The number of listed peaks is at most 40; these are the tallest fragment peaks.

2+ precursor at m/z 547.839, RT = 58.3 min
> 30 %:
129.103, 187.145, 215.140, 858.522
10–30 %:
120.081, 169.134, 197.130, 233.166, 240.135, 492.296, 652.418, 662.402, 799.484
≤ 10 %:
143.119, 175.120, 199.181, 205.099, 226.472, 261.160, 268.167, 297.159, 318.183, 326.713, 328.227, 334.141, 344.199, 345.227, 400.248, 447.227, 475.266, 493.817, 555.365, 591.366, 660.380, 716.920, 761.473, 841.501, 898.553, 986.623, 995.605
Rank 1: VPVFPIGPLR
Match confidence: 99%
PTMs: none
Chemical formula: C54H87N13O11
Theoretical neutral mass: 1093.6648 Da
Explained intensity: 24%
Bonds covered: 6 of 9
Stretches of unproven order: I6-L9
Matched peaks: y1 = 175.120 | y5 = 555.365 | y6 = 652.418 | y6^2 = 326.713 | y7 = 799.484 | y7^2 = 400.248 | y8 = 898.553 | y9 = 995.605 | b2 = 197.130 | a2 = 169.134 | int PIG = 268.167 | int PVF = 344.199 | Imm-F = 120.081

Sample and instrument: Protease for the digest: trypsin. Method used for fragmentation: HCD.